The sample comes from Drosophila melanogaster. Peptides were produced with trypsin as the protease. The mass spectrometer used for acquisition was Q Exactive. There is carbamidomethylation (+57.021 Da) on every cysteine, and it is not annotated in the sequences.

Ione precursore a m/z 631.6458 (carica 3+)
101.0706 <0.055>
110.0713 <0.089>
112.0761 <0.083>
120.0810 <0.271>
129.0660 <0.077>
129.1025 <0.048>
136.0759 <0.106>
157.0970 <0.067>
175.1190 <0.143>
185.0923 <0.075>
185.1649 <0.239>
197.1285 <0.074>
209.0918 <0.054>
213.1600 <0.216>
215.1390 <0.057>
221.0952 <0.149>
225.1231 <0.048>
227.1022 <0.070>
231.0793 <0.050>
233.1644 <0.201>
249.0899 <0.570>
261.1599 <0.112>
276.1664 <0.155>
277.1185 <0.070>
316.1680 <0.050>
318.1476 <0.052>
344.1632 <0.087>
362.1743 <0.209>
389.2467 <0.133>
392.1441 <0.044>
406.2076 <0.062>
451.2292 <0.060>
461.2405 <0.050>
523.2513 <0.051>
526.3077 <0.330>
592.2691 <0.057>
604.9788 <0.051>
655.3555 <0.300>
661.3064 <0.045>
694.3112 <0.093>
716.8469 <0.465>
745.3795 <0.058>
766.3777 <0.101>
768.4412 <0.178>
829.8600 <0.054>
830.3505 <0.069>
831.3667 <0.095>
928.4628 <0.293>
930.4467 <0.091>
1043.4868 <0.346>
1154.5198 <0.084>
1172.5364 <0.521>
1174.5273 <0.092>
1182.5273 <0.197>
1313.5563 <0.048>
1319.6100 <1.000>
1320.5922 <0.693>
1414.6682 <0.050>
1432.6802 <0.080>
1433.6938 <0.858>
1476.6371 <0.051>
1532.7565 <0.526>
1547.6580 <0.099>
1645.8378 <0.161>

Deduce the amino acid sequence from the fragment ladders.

Neutral precursor mass: 1891.916 Da, from m/z 631.6458 at charge 3+.

y series (read from the C-terminus; start 19.018, water plus a proton):
y1 175.1190: +156.1012 = R
y2 276.1664: +101.0474 = T
y3 389.2467: +113.0803 = L/I
y4 526.3077: +137.0610 = H
y5 655.3555: +129.0478 = E
y6 768.4412: +113.0857 = L/I
y7 928.4628: +160.0216 = C(+57.02)
y8 1043.4868: +115.0240 = D
y9 1172.5364: +129.0496 = E
y10 1319.6100: +147.0736 = F
y11 1432.6802: +113.0702 = L/I
The last y ion falls 460.24 short of MH+, which corresponds to residues left unassigned

b ions read from the N-terminal end; the starting point is a proton (1.007):
b2 249.0899: +248.0826 = a gap that fits M(+15.99) + T (order open)
b3 362.1743: +113.0844 = L/I
b4 461.2405: +99.0662 = V

Combined: <248.0826>LVLFEDCLEHLTR. These steps give only the mass of each gap. Read L as L or I.

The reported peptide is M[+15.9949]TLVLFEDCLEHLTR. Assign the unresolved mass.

M[+15.9949]T accounts for the 248.0826 gap (calc. 248.083).
Whole peptide: calculated 1891.917 Da, measured 1891.916.

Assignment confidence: 0.99
Annotation:
- y1, 175.1190
- y2, 276.1664
- y3, 389.2467
- y4, 526.3077
- y5, 655.3555
- y6, 768.4412
- y7, 928.4628
- y8, 1043.4868
- y9, 1172.5364
- y10, 1319.6100
- y11, 1432.6802
- y11++, 716.8469
- y12++, 766.3777
- b2, 249.0899
- b3, 362.1743
- b4, 461.2405
- y9-H2O, 1154.5198
- y11-H2O, 1414.6682
- b2-CH4SO, 185.0923
- b2-H2O, 231.0793
- b3-H2O, 344.1632
- a2, 221.0952
- int. LV-CO, 185.1649
- int. TL-H2O, 197.1285
- int. LV, 213.1600
- int. TL, 215.1390
- int. LF-CO, 233.1644
- int. LF, 261.1599
- int. FE, 277.1185
- int. FED, 392.1441
- imm. H, 110.0713
- imm. F, 120.0810
Looks chimeric with: NKYPELVQAYMHDVHEEFNR (4+), giving b3 406.2076, y5 694.3112, y7 930.4467, y9 1182.5273, y11 1476.6371, y12 1547.6580